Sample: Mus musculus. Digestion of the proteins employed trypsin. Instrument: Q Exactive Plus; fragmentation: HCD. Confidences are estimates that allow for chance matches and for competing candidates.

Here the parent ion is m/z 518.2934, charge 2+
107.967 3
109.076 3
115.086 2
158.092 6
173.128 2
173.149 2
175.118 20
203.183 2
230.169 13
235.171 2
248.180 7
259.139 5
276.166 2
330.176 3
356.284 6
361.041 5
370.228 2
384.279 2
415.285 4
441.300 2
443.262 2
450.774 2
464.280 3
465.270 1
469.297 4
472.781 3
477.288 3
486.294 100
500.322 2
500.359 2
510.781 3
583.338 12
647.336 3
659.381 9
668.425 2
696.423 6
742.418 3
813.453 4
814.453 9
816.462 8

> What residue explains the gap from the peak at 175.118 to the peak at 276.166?
The peaks are 101.048 apart, matching threonine (T) with residue mass 101.048.

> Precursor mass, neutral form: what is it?
1034.572 Da, found by subtracting 1.00728 from the m/z and multiplying the difference by 2.

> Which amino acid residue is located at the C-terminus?
Arginine (R)

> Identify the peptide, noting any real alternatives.
[TMT6plex]-M[Oxidation]GVNLTR
How sure: probable, 95%

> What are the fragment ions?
{"158.092": "y1-NH3", "175.118": "y1", "230.169": "cleaved tag", "259.139": "y2-NH3", "276.166": "y2", "370.228": "b2-CH4SO", "469.297": "b3-CH4SO", "486.294": "precursor-CH4SO++", "583.338": "b4-CH4SO", "647.336": "b4", "659.381": "y6", "696.423": "b5-CH4SO", "742.418": "b5-H2O"}

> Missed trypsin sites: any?
Zero missed sites.

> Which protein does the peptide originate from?
Pyrroline-5-carboxylate reductase 2 (Pycr2, Q922Q4), residues 48 to 54.

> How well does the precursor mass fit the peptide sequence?
Error in ppm: -2.2 (calculated m/z 518.2946).

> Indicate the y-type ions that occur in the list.
y1, y2 and y6.